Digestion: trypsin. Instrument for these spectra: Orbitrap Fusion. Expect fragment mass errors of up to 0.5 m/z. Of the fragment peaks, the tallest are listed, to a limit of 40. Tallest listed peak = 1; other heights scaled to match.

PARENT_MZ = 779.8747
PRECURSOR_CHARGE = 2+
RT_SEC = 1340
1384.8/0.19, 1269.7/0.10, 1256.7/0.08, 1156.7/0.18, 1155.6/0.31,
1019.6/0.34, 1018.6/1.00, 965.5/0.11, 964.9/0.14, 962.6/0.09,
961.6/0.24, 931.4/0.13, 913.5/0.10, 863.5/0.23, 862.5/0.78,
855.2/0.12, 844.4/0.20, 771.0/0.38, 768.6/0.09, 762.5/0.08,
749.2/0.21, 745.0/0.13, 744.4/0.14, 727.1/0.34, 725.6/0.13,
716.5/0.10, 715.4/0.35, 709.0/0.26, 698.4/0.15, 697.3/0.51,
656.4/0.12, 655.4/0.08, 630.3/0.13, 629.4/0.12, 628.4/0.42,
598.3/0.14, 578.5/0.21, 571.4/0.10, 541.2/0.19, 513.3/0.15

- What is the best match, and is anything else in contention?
  AAC[Carbamidomethyl]THGVFSGPAIDR (prob. 99%)

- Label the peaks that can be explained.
  571.4	y5
628.4	y6
715.4	y7
862.5	y8
961.6	y9
1018.6	y10
1155.6	y11
578.5	y11^2+
1256.7	y12
709.0	y13^2+
744.4	y14^2+
541.2	b5
598.3	b6
697.3	b7
844.4	b8
931.4	b9
1269.7	b13
1384.8	b14
913.5	b9-H2O
513.3	a5
771.0	prec-H2O^2+
629.4	y6 M+1
716.5	y7 M+1
863.5	y8 M+1
962.6	y9 M+1
1019.6	y10 M+1